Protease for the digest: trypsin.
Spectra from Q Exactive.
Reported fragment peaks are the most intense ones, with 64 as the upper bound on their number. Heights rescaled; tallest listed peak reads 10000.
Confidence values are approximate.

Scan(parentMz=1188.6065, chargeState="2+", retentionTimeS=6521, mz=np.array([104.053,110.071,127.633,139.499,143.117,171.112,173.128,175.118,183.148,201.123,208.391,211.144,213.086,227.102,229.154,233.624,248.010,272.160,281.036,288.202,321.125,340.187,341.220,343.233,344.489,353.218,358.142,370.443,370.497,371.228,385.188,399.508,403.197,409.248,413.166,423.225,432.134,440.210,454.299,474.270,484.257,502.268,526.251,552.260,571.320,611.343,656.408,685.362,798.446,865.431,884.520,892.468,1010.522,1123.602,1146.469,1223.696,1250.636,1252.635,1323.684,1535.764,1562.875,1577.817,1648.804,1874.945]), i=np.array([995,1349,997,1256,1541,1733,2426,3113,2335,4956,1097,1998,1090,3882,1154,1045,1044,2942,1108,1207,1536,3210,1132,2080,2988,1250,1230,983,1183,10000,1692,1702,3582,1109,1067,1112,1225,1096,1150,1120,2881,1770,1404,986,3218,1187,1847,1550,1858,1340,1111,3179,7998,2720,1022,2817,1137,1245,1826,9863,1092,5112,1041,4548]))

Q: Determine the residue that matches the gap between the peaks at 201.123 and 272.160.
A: The match is alanine (A): gap 71.037, residue mass 71.037.

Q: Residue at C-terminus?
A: Arginine, i.e. R.

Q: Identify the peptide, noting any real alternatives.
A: TVAVMPELPDAELPDINPADLR
Conf.: 99%

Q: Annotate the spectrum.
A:
  175.12 y1
  288.20 y2
  474.27 y4
  571.32 y5
  685.36 y6
  798.45 y7
  1010.52 y9
  1123.60 y10
  1323.68 y12
  1535.76 y14
  1874.95 y17
  201.12 b2
  272.16 b3
  371.23 b4
  502.27 b5
  353.22 b4-H2O
  484.26 b5-H2O
  173.13 a2
  343.23 a4
  143.12 internal VA-CO
  171.11 internal VA
  183.15 internal LP-CO
  211.14 internal LP
  213.09 internal PD
  227.10 internal PE
  340.19 internal PEL
  358.14 internal MPE
  413.17 internal PDAE
  440.21 internal PDIN
  526.25 internal PDAEL
  104.05 imm(M)

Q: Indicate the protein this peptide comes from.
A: Peptide chain release factor 1 (prfA, P0A7I2, Escherichia coli), residues 202 to 223.

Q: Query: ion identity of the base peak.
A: The signal at m/z 371.228 corresponds to b4, namely the first 4 residues (TVAV), charge 1+.

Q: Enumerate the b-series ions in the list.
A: b2, b3, b4 and b5.

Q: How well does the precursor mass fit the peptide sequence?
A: m/z calculated: 1188.6094. Resulting error: -2.4 ppm.